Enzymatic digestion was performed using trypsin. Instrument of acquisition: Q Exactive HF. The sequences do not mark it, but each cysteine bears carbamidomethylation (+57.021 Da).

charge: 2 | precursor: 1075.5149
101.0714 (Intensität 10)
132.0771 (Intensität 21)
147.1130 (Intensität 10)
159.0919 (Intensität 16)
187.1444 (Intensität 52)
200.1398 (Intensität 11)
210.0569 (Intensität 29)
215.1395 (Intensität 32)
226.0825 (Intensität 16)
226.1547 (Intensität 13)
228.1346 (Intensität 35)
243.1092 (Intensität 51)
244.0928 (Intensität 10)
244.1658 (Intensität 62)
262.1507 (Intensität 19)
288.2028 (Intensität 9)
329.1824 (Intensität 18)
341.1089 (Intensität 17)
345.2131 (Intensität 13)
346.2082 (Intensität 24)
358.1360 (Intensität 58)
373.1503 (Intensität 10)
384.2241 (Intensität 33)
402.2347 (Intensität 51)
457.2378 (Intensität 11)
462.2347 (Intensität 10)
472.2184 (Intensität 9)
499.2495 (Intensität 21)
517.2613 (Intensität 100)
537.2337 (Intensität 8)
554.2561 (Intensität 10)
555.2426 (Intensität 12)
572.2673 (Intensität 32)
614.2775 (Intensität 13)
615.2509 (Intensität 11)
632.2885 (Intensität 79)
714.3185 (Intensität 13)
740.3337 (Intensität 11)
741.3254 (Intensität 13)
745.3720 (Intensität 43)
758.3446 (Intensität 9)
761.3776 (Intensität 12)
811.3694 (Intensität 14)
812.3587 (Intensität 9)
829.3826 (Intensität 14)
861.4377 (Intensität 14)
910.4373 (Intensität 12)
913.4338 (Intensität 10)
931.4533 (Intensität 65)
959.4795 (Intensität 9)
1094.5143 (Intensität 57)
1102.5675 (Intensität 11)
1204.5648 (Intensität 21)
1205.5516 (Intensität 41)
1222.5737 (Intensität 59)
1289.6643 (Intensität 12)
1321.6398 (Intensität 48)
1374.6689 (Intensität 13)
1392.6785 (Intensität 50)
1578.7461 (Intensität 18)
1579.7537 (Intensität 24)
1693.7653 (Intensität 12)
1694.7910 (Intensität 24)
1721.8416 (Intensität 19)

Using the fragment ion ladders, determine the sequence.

The precursor appears at m/z 1075.5149 with charge 2+; its neutral mass is 2149.015 Da.

y ladder, read from the C-terminal end, beginning with water plus a proton (19.018):
y1 147.1130: +128.0952 = K
y2 244.1658: +97.0528 = P
y3 345.2131: +101.0473 = T
y4 402.2347: +57.0216 = G
y5 517.2613: +115.0266 = possibly D
y6 632.2885: +115.0272 = D
y7 745.3720: +113.0835 = L/I
y8 931.4533: +186.0813 = W
y9 1094.5143: +163.0610 = Y
y10 1222.5737: +128.0594 = Q
y11 1321.6398: +99.0661 = V
y12 1392.6785: +71.0387 = A
y13 1578.7461: +186.0676 = W
From the end of the y ladder to the whole peptide (MH+): 571.28 = unidentified residues

b series (read from the N-terminus; start 1.007, a proton):
b2 215.1395: +214.1322 = a gap that could be L/I + T
b3 329.1824: +114.0429 = N
b4 457.2378: +128.0554 = Q
b5 572.2673: +115.0295 = D
b6 758.3446: +186.0773 = W
b7 829.3826: +71.0380 = A

Together the steps give <214.1322>NQDWAVQYWLD<115.0266>GTPK, with each open stretch written as its mass. I and L are not distinguished.

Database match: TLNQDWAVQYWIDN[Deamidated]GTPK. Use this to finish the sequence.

TL weighs 214.132, for the gap of 214.1322.
N[Deamidated] weighs 115.027, for the gap of 115.0266.
Peptide mass: 2149.012 Da (calculated).

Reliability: 99%
Annotated peaks: 101.0714 = imm. Q, 147.1130 = y1, 159.0919 = imm. W, 187.1444 = a2, 200.1398 = int LN-CO, 215.1395 = b2, 226.1547 = y2-H2O, 228.1346 = int LN, 243.1092 = int NQ, 244.0928 = int QD, 244.1658 = y2, 329.1824 = b3, 345.2131 = y3, 358.1360 = int NQD, 373.1503 = int DWA, 384.2241 = y4-H2O, 402.2347 = y4, 457.2378 = b4, 462.2347 = int AVQY, 472.2184 = int DWAV, 499.2495 = y5-H2O, 517.2613 = y5, 554.2561 = b5-H2O, 555.2426 = b5-NH3, 572.2673 = b5, 614.2775 = y6-H2O, 632.2885 = y6, 740.3337 = b6-H2O, 741.3254 = b6-NH3, 745.3720 = y7, 758.3446 = b6, 811.3694 = b7-H2O, 812.3587 = b7-NH3, 829.3826 = b7, 910.4373 = b8-H2O, 913.4338 = y8-H2O, 931.4533 = y8, 1094.5143 = y9, 1204.5648 = y10-H2O, 1205.5516 = y10-NH3, 1222.5737 = y10, 1321.6398 = y11, 1374.6689 = y12-H2O, 1392.6785 = y12, 1578.7461 = y13, 1579.7537 = y13 isotope